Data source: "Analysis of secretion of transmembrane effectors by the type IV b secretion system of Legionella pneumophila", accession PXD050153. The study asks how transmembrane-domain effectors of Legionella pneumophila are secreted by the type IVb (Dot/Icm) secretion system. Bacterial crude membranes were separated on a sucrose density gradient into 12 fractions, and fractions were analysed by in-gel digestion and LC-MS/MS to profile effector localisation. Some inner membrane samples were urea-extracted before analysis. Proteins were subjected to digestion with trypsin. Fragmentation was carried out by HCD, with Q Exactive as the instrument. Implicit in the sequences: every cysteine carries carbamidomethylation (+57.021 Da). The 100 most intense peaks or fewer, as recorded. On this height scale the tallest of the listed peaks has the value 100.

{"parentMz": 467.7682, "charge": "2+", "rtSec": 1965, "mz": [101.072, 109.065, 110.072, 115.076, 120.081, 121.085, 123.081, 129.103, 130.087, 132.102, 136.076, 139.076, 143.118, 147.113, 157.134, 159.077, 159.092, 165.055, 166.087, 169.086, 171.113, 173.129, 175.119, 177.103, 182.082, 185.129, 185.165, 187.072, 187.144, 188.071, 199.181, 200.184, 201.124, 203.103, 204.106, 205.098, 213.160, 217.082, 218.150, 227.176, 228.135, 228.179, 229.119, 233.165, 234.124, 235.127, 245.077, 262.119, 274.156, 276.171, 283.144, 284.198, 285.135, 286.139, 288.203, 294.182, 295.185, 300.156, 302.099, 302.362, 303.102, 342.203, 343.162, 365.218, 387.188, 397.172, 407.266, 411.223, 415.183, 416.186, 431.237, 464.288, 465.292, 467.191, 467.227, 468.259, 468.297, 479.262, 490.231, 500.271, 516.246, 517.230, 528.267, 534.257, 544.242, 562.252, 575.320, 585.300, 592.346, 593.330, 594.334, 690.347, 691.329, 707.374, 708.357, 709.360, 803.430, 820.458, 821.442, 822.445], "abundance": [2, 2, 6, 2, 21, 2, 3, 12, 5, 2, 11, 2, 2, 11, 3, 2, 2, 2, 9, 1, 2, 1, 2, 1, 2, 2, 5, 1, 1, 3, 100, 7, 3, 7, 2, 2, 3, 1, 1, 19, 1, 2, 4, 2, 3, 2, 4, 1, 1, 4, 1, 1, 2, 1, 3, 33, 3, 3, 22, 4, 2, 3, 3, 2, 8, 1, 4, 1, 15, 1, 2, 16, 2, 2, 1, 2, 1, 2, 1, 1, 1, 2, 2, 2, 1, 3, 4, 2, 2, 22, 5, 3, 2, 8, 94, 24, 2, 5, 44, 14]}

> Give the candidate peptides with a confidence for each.
LLDEGLFK
How sure: firm

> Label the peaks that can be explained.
{"147.113": "y1", "294.182": "y2", "407.266": "y3", "464.288": "y4", "593.330": "y5", "708.357": "y6", "821.442": "y7", "411.223": "y7++", "227.176": "b2", "342.203": "b3", "528.267": "b5", "129.103": "y1-H2O", "130.087": "y1-NH3", "276.171": "y2-H2O", "575.320": "y5-H2O", "690.347": "y6-H2O", "691.329": "y6-NH3", "803.430": "y7-H2O", "199.181": "a2", "500.271": "a5", "143.118": "int GL-CO", "159.077": "int EG-CO", "171.113": "int GL", "187.072": "int EG", "201.124": "int LD-CO", "217.082": "int DE-CO", "229.119": "int LD", "245.077": "int DE", "300.156": "int EGL", "302.099": "int DEG", "415.183": "int LDEG", "120.081": "F immonium", "121.085": "F immonium iso1", "200.184": "a2 iso1", "228.179": "b2 iso1", "295.185": "y2 iso1", "303.102": "int DEG iso1", "416.186": "int LDEG iso1", "465.292": "y4 iso1", "594.334": "y5 iso1", "709.360": "y6 iso1", "822.445": "y7 iso1"}

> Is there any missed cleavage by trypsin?
Zero.

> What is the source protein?
Ubiquinone/menaquinone biosynthesis C-methyltransferase UbiE (ubiE, Q5ZRH9), residues 107 to 114.